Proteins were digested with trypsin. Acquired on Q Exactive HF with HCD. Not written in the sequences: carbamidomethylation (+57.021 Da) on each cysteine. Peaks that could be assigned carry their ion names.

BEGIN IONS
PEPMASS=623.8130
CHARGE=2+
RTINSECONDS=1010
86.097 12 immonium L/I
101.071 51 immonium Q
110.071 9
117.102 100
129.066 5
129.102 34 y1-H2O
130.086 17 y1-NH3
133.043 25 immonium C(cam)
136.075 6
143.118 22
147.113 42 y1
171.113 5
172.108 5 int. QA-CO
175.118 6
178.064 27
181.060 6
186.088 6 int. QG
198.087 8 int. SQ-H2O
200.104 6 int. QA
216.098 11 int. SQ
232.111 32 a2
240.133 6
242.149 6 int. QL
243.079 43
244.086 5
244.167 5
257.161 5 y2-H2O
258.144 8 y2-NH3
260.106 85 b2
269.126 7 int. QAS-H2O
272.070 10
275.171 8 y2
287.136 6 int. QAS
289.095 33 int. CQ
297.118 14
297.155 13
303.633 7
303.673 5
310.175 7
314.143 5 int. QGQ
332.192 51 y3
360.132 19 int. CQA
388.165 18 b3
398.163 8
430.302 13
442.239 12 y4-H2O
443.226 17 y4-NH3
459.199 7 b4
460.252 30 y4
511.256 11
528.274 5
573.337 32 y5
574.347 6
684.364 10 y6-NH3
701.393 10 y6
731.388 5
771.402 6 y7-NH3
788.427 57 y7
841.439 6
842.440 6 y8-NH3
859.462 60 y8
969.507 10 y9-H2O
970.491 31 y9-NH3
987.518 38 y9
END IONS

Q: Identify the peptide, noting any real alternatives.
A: VCQASQLQGQK
Match confidence: 99%

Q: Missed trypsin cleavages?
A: It has none.

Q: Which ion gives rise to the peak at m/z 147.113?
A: mz=147.113; ion=y1; description=the last residue (K), charge 1+